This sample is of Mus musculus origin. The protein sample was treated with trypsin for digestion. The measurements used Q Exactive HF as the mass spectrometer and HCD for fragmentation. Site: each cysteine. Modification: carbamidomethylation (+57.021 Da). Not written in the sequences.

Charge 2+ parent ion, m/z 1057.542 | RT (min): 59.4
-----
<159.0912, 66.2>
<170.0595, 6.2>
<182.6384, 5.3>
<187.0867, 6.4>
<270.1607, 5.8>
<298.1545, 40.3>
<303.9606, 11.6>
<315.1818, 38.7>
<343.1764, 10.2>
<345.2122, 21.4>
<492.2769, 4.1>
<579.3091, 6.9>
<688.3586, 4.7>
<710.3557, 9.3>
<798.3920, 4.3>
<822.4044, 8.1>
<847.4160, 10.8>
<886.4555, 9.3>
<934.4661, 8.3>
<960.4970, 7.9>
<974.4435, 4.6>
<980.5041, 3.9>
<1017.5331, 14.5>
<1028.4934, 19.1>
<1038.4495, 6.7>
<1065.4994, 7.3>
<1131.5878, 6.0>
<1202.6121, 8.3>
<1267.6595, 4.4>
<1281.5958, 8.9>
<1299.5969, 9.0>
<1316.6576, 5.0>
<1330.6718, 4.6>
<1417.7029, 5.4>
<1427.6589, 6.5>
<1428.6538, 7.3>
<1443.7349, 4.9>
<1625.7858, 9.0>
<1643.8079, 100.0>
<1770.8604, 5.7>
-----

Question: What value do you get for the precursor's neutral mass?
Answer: 2113.069 Da, where the mass equals 2 times (m/z − 1.00728).

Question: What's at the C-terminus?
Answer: K (lysine).

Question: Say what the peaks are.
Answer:
159.0912: Imm-W
315.1818: a3
343.1764: b3
345.2122: y3
492.2769: y4
579.3091: y5
710.3557: y6
822.4044: y14 2+
847.4160: y7
886.4555: y15 2+
960.4970: y8
1202.6121: y10
1267.6595: b11
1316.6576: y11
1417.7029: y12
1625.7858: y14-H2O
1643.8079: y14

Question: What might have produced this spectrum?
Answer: GVWKPETNEILHMSFPTK
Confidence: 0.99

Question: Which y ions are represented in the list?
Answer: y3, y4, y5, y6, y7, y8, y10, y11, y12, y14 and y15.

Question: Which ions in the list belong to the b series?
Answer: b3 and b11.

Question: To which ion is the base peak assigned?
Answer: For m/z 1643.8079, the assignment is y14: the last 14 residues (PETNEILHMSFPTK), charge 1+.

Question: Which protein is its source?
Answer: Trimeric intracellular cation channel type A (Tmem38a, Q3TMP8), residues 171 to 188.